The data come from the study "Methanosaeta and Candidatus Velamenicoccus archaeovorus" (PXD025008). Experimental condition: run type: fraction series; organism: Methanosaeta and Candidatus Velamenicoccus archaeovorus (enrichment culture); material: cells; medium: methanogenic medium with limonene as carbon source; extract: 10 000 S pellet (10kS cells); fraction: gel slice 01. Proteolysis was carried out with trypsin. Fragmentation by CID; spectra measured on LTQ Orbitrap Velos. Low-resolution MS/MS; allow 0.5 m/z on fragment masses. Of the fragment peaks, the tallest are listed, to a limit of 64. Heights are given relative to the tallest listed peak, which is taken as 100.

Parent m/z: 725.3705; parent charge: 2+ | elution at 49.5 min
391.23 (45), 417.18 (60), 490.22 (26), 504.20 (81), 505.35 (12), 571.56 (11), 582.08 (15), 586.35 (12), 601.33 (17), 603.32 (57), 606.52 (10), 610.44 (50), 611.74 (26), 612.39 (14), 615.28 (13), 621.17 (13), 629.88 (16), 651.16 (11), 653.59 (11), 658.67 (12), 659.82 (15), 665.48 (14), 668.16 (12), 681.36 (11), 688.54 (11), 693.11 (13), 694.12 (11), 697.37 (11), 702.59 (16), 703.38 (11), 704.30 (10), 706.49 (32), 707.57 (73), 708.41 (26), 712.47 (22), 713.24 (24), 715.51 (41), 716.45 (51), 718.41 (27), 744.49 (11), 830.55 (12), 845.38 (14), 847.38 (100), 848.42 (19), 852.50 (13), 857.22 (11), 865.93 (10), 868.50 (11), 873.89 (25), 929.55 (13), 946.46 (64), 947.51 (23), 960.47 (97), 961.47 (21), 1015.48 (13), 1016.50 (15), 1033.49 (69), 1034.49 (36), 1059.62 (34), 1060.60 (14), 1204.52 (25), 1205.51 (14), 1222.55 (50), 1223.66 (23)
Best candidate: NIYVLEDVSGNAR (99%)
Calculated monoisotopic mass: 1448.7260 Da; Error: +0.3 ppm; Matched intensity: 60%; Bond coverage: 8 of 12; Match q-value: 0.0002; Order not fixed by the main ion series: N1-I2, D7-V8, G10-N11, A12-R13
Fragment assignments:
- 391.23: b3
- 417.18: y4
- 490.22: b4
- 504.20: y5
- 505.35: y5 13C
- 586.35: b5-NH3 or y6-NH3
- 603.32: y6 or b5
- 611.74: y11^2
- 716.45: parent-H2O^2
- 718.41: y7
- 847.38: y8
- 848.42: y8 13C
- 946.46: b8
- 947.51: b8 13C
- 960.47: y9
- 961.47: y9 13C
- 1015.48: b9-H2O
- 1016.50: b9-NH3
- 1033.49: b9
- 1034.49: b9 13C
- 1059.62: y10
- 1060.60: y10 13C
- 1204.52: b11
- 1222.55: y11
- 1223.66: y11 13C